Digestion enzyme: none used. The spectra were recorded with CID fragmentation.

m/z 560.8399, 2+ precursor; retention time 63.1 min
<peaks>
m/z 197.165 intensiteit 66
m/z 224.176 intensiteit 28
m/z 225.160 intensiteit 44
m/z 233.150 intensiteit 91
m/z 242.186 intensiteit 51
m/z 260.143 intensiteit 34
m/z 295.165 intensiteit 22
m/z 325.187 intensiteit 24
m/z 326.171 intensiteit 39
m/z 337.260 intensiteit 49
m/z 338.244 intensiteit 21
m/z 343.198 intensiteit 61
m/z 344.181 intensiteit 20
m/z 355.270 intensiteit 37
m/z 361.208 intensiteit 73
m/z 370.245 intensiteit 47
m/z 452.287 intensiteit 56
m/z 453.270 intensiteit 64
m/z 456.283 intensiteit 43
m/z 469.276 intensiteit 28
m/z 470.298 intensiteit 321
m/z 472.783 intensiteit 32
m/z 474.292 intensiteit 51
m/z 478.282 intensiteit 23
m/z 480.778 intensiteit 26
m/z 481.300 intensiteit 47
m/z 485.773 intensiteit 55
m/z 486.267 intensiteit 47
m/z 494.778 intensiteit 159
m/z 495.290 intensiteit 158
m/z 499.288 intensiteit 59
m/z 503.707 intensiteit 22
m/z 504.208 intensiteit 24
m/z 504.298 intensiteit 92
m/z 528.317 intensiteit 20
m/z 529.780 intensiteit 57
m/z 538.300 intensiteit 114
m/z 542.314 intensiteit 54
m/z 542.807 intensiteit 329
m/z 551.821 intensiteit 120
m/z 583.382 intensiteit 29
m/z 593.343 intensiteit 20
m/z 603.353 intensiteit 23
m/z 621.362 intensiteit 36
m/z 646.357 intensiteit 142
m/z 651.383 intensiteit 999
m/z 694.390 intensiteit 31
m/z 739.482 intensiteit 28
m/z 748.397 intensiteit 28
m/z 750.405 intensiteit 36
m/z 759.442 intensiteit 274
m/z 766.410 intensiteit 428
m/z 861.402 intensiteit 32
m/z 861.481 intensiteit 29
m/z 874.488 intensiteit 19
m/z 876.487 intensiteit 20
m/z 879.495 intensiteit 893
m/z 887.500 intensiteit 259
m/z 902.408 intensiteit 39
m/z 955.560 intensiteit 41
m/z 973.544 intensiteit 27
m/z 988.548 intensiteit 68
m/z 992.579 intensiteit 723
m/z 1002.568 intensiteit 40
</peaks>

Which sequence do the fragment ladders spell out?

Neutral precursor mass: 1119.665 Da, from m/z 560.8399 at charge 2+.

Beginning at water plus a proton (19.018), read the y ions from the C-terminus:
y2 295.165: +276.147 = a gap that may be L/I + Y (this step gives no order)
y4 538.300: +243.135 = a gap that may be D + K, or R + S (this step gives no order)
y5 651.383: +113.083 = L/I
y6 766.410: +115.027 = D
y7 879.495: +113.085 = L/I
y8 992.579: +113.084 = L/I
Step from the final y ion to the whole peptide (MH+): 128.09 = K

b series, read from the N-terminus, beginning at a proton (1.007):
b2 242.186: +241.179 = a gap that may be K + L/I (this step gives no order)
b3 355.270: +113.084 = L/I
b4 470.298: +115.028 = D
b5 583.382: +113.084 = L/I
b6 739.482: +156.100 = R
From the last b ion to the whole peptide (MH+ - H2O): 363.18 = an open gap

From b 739.482, y 295.165 and the neutral mass: 87.03 = S

These singly charged ions give only part of the sequence: KLLDLRS<276.147>. L = Leu or Ile.

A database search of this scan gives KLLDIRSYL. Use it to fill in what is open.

YL weighs 276.147, for the gap of 276.147.
Whole peptide: calculated 1119.665 Da, measured 1119.665.

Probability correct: 99%
Fragment matches: 224.176 b2-H2O+, 225.160 b2-NH3+, 242.186 b2+, 295.165 y2+, 337.260 b3-H2O+, 338.244 b3-NH3+, 355.270 b3+, 370.245 b6++, 452.287 b4-H2O+, 453.270 b4-NH3+, 470.298 b4+, 495.290 b8++, 538.300 y4+, 583.382 b5+, 651.383 y5+, 739.482 b6+, 748.397 y6-H2O+, 766.410 y6+, 861.481 y7-H2O+, 879.495 y7+, 992.579 y8+
Likely also present: KLQEFLQTL (2+, m/z 560.32): 233.150 y2+, 361.208 y3+, 474.292 y4+, 499.288 b4+, 621.362 y5+, 646.357 b5+, 750.405 y6+, 759.442 b6+, 887.500 b7+, 988.548 b8+